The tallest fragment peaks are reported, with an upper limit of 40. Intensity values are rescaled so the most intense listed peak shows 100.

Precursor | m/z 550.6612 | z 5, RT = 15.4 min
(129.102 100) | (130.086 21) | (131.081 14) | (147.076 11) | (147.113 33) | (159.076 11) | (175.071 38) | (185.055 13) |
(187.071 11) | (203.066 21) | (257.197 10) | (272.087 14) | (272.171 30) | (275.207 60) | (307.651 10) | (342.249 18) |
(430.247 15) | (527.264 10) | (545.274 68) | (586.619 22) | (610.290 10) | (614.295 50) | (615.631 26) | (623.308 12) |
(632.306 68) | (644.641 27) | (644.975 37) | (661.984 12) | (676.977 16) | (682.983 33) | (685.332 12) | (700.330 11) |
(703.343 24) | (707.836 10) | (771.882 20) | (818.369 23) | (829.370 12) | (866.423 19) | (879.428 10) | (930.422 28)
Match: KLGMDSADSSSQKQNNKTEM(+15.99)YDKK
Probability: 99%
Molecular formula: C111H185N33O44S2; Precursor mass error: +0.1 ppm; Explained intensity: 89%; Residues whose order the peaks leave open: K1-M4, S11-Q12, Q14-K17, M20-D22
Labelled peaks: 147.113 y(1), 275.207 y(2), 700.330 y(5), 829.370 y(6), 930.422 y(7), 707.836 y(11)^2, 771.882 y(12)^2, 879.428 y(14)^2, 586.619 y(14)^3, 615.631 y(15)^3, 644.641 y(16)^3, 682.983 y(17)^3, 430.247 b(4), 545.274 b(5), 632.306 b(6), 703.343 b(7), 818.369 b(8), 129.102 y(1)-H2O, 130.086 y(1)-NH3, 257.197 y(2)-H2O, 866.423 y(7)-CH4SO, 527.264 b(5)-H2O, 614.295 b(6)-H2O, 307.651 b(6)-H2O^2, 685.332 b(7)-H2O, 131.081 internal SA-CO, 147.076 internal SS-CO, 159.076 internal SA, 175.071 internal SS, 185.055 internal DS-H2O, 187.071 internal AD, 203.066 internal DS, 644.975 y(16)^3 13C

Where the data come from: This sample is of Homo sapiens origin. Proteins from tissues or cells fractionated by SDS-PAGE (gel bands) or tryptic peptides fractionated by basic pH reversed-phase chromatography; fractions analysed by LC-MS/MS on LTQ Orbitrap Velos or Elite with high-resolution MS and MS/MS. Proteins were subjected to digestion with trypsin. Fragmented using HCD.